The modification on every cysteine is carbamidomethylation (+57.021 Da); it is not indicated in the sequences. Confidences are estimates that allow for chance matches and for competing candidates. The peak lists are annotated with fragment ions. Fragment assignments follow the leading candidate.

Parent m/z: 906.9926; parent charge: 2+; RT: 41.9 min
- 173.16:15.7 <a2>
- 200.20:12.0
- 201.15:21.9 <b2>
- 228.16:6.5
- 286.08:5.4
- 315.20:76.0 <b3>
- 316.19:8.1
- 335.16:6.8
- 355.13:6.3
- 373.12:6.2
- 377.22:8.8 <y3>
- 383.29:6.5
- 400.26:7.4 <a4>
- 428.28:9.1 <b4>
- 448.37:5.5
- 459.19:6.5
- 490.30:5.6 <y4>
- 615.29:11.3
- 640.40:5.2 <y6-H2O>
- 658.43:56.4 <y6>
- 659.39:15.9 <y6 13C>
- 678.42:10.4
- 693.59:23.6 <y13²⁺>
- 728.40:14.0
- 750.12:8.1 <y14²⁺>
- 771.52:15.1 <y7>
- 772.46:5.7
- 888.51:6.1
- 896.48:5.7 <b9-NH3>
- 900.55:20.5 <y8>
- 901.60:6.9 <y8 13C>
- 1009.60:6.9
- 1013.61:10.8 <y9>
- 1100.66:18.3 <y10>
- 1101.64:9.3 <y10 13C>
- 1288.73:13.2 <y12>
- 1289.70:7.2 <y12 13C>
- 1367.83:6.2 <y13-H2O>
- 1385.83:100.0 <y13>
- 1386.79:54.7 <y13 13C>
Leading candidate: SINLPGMSIELPALTEK
Posterior probability: 99%
Calculated monoisotopic mass: 1811.9703 Da | Precursor mass error: +0.2 ppm | Share of listed intensity explained: 81% | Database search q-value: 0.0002 | Residues the ladder does not order: S1-I2, G6-M7, P12-A13, T15-K17

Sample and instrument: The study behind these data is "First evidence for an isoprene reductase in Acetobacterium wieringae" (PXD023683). Sample details: organism: enrichment culture (Acetobacterium wieringae and Comamonas sp.); material: cells; medium: H2/bicarbonate minimal medium; treatment: isoprene; time: 10 days. Proteins were subjected to digestion with trypsin. Run on Orbitrap Fusion Lumos, fragmented with HCD. Fragments were measured at unit resolution, so match them within 0.5 m/z.